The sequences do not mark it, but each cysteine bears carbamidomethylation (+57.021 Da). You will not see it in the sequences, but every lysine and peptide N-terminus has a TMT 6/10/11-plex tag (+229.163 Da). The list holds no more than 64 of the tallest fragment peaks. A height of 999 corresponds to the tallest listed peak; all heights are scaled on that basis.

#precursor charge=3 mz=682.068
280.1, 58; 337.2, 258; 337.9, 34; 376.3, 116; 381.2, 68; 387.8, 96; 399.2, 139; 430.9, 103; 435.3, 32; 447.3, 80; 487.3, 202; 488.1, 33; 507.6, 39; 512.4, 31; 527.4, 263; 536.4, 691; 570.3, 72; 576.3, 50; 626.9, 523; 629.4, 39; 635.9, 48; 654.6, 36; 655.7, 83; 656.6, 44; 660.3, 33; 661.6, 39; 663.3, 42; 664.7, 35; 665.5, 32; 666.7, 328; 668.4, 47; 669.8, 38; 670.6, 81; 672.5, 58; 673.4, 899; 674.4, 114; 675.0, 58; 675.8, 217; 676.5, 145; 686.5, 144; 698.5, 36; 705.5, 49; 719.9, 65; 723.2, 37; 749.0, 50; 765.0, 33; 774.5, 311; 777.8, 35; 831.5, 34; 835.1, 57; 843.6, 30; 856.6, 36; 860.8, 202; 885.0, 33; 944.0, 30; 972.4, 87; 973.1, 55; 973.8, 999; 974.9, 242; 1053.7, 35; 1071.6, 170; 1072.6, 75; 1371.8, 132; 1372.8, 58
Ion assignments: 376.3 -> y_1, 447.3 -> y_2, 576.3 -> y_3, 673.4 -> y_4, 337.2 -> y_4²⁺, 774.5 -> y_5, 387.8 -> y_5²⁺, 1071.6 -> y_8, 536.4 -> y_8²⁺, 527.4 -> b_3, 430.9 -> b_5²⁺, 973.8 -> b_6, 635.9 -> b_9²⁺, 1371.8 -> b_10, 835.1 -> b_13²⁺, 570.3 -> b_8-H2O²⁺, 626.9 -> b_9-H2O²⁺, 676.5 -> precursor-H2O³⁺, 974.9 -> b_6+i, 1072.6 -> y_8+i, 1372.8 -> b_10+i
Potential peptides:
1. LPSFWIPSLTPEAK (0.99)
Formula: C93[13C]8H156N18[15N]2O24
Bond coverage: 8 of 13
Protein: Nitric oxide synthase-interacting protein (NOSIP, Q9Y314)
Residues: 159-172
Species: Homo sapiens
Order not fixed by the main ion series: L1-S3, F4-W5, P7-L9

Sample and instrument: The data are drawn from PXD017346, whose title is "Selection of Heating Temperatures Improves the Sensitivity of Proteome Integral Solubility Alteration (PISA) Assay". Origin (species): Homo sapiens. Sample conditions: material: cell line lysate. Protease used: trypsin. The fragmentation method was CID, and the measurements were made on Orbitrap Fusion. Fragment masses are of low resolution, good to about 0.5 m/z.